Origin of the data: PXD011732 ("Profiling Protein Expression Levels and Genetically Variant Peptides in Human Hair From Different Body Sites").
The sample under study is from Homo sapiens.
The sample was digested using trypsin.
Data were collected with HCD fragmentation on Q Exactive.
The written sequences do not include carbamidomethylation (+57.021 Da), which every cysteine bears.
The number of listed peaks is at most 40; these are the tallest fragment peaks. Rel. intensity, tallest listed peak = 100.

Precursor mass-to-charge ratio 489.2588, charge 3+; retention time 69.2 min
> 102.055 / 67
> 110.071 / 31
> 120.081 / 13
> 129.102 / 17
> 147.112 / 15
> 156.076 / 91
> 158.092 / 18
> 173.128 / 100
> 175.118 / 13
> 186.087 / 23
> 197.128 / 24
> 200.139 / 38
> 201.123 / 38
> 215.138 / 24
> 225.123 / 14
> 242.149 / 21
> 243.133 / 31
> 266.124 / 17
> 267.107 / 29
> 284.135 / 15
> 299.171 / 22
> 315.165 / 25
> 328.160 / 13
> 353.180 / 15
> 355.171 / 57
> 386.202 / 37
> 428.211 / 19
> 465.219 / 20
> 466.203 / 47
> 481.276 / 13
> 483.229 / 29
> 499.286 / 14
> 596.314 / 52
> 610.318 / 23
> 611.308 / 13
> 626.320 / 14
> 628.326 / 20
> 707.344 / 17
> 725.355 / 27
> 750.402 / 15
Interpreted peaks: {"a_2": 173.128, "y_1": 156.076, "immonium E": 102.055, "y_3": 355.171, "y_5": 596.314, "y_4-NH3": 466.203, "b_2": 201.123, "b_4": 386.202, "int LE": 243.133, "immonium H": 110.071, "y_2-NH3": 267.107, "y_4": 483.229, "y_6": 725.355, "b_3": 315.165, "int LE-CO": 215.138, "int NA": 186.087, "b_6-H2O": 610.318, "int NAL": 299.171, "int LQ": 242.149, "y_4-H2O": 465.219, "b_6": 628.326, "int NALE": 428.211, "int NA-CO": 158.092, "y_2-H2O": 266.124, "y_6-H2O": 707.344, "y_2": 284.135, "int LE-H2O": 225.123, "b_5": 499.286, "b_5-H2O": 481.276, "int QAQ": 328.160}
Leading candidate: TVNALEIELQAQH
ID confidence: 99%
Mods: none
Monoisotopic mass: 1464.7573 Da
Precursor error: -1.8 ppm
Intensity explained: 84%
Cleavages seen: 11 of 12
Observed mass: 1464.755 Da
Specificity: one end was not made by the enzyme
Order not fixed by the main ion series: T1-V2